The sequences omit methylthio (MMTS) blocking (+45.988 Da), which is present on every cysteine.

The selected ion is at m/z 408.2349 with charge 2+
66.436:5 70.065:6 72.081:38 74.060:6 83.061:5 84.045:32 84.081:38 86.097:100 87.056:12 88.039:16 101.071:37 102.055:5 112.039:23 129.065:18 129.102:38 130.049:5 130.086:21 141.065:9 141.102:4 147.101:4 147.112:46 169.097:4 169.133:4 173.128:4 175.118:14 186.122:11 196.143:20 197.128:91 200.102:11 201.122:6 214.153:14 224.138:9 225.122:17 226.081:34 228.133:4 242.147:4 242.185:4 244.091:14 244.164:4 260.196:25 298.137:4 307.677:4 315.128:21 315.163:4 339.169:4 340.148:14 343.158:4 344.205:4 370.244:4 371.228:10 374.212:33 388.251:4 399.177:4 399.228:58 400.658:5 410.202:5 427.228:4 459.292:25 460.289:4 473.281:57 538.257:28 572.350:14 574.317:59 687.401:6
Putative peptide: QLDAQIK
Probability correct: 99%
Lower-ranked matches: nothing close
Elemental formula: C35H62N10O12 | Monoisotopic mass: 814.4549 Da | Explained intensity: 57% | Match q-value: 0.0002 | Protein's organism: Saccharomyces cerevisiae
Interpreted peaks: 84.045: immonium Q-NH3; 84.081: immonium K-NH3; 86.097: immonium L/I; 88.039: immonium D; 101.071: a1; 129.102: y1-H2O; 130.086: y1-NH3; 147.112: y1; 200.102: int(AQ); 214.153: a2; 224.138: b2-H2O; 225.122: b2-NH3; 242.147: b2; 242.185: y2-H2O; 260.196: y2; 315.128: int(DAQ); 339.169: b3-H2O; 340.148: b3-NH3; 344.205: y6^2; 370.244: y3-H2O; 371.228: y3-NH3; 388.251: y3; 399.228: prec-H2O^2; 410.202: b4-H2O; 459.292: y4; 538.257: b5-H2O; 574.317: y5; 687.401: y6

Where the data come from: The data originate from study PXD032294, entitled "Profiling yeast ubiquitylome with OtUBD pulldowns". The biological source of the sample is Saccharomyces cerevisiae. Sample conditions: material: whole cell lysate, affinity pulldown eluate; medium: YPD; time: mid-exponential phase. The enzyme used for digestion was trypsin. Measurements were performed with Q Exactive as the instrument.